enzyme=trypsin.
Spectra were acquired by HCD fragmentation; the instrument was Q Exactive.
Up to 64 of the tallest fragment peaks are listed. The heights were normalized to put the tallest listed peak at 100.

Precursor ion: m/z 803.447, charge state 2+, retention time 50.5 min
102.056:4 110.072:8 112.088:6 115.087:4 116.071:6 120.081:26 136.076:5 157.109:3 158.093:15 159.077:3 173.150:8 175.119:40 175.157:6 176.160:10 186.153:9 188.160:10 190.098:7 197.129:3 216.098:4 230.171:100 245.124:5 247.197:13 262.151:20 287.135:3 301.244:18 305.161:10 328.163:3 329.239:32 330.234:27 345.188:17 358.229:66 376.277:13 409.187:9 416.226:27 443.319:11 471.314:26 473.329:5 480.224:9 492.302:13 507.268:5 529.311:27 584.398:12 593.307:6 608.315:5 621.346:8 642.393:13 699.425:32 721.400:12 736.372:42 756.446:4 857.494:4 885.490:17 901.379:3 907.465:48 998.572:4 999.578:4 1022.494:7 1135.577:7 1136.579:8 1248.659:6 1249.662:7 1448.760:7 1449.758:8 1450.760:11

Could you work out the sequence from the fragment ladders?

With a charge of 2+, the precursor at m/z 803.447 amounts to 1604.879 Da as a neutral molecule.

y ions read from the C-terminal end; the starting point is water plus a proton (19.018):
y1 175.119: +156.101 = R
y 507.268: +332.149 = an unread stretch
y 608.315: +101.047 = T
y 721.400: +113.085 = L/I
y 907.465: +186.065 = maybe W, or A + D, or E + G; order not shown
y 1022.494: +115.029 = perhaps D
y 1135.577: +113.083 = L/I
y 1248.659: +113.082 = L/I
The gap from the last y ion to the whole peptide (MH+) is 357.23, which corresponds to Q with the terminal +229.16

b series (read from the N-terminus; start 1.007, a proton):
b1 358.229: +357.222 = Q with the terminal +229.16
b2 471.314: +113.085 = L/I
b3 584.398: +113.084 = L/I
b4 699.425: +115.027 = perhaps D
b5 756.446: +57.021 = G
b6 885.490: +129.044 = E
b7 998.572: +113.082 = L/I

Combined: [+229.1629]-QLL<115.027>GELT<332.149>R. These steps give only the mass of each gap. Mass does not tell L from I, so L stands for either.

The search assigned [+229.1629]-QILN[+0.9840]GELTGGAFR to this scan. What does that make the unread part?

Gap 115.027 -> N[+0.9840] (115.027)
Gap 332.149 -> GGAF (332.148)
Its calculated mass is 1604.873 Da, and the precursor gives 1604.879.

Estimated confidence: confident
Peaks accounted for: 102.06: imm E | 112.09: imm R-NH3 | 120.08: imm F | 157.11: y1-H2O | 158.09: y1-NH3 | 159.08: internal TG | 175.12: y1 | 216.10: internal TGG | 230.17: whole tag | 287.14: internal TGGA | 305.16: y2-NH3 | 330.23: a1 | 358.23: b1 | 443.32: a2 | 471.31: b2 | 507.27: y5 | 584.40: b3 | 608.32: y6 | 699.43: b4 | 721.40: y7 | 756.45: b5 | 857.49: a6 | 885.49: b6 | 907.47: y9 | 998.57: b7 | 999.58: b7 iso1 | 1022.49: y10 | 1135.58: y11 | 1136.58: y11 iso1 | 1248.66: y12 | 1249.66: y12 iso1